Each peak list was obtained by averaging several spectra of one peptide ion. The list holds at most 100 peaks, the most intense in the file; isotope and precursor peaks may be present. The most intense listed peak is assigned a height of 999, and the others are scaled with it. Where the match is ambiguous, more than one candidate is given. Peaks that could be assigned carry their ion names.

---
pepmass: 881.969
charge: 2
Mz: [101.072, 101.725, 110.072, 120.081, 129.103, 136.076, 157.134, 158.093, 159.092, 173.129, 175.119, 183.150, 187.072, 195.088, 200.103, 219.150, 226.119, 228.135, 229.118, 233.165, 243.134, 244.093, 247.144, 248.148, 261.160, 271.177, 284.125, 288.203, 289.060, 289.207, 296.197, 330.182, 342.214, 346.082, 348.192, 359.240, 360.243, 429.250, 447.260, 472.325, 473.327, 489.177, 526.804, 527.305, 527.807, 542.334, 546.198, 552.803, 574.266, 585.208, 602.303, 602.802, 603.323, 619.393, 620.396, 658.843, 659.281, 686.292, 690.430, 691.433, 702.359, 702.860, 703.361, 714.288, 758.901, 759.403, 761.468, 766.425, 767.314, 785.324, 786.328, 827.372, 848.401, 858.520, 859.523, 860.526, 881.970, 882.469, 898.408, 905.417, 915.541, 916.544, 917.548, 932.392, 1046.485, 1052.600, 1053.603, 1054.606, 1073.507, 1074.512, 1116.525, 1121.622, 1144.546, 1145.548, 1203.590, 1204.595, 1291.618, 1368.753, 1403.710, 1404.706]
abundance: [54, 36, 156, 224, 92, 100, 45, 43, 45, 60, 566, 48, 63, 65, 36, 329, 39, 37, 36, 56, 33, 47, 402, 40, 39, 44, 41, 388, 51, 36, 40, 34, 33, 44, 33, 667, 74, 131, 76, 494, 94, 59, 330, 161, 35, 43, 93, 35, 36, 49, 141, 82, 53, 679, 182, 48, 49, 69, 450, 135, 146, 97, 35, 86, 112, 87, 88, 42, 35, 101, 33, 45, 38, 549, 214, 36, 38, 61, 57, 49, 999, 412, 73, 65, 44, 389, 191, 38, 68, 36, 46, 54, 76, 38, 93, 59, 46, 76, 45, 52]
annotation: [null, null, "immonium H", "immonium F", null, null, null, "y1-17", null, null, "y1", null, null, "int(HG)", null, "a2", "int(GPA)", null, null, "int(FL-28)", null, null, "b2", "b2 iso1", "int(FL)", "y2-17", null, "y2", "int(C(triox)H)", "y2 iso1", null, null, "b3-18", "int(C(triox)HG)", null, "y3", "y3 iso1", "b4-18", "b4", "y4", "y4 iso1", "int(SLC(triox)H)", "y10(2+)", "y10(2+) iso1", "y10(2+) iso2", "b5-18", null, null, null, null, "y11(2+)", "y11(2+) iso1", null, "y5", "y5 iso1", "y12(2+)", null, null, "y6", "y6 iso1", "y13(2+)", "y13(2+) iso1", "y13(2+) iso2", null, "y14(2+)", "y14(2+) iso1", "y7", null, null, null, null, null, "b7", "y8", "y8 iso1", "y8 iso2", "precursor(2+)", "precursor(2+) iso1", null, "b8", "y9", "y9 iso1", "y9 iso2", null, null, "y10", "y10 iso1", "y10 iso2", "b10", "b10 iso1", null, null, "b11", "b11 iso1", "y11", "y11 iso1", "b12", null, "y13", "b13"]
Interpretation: FVISLC(triox)HGPAAFLALR
Est. probability: 99%
Cleavages seen: 14 of 15
Protein's organism: Escherichia coli

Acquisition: Sample species: Escherichia coli. Which fragmentation method? HCD.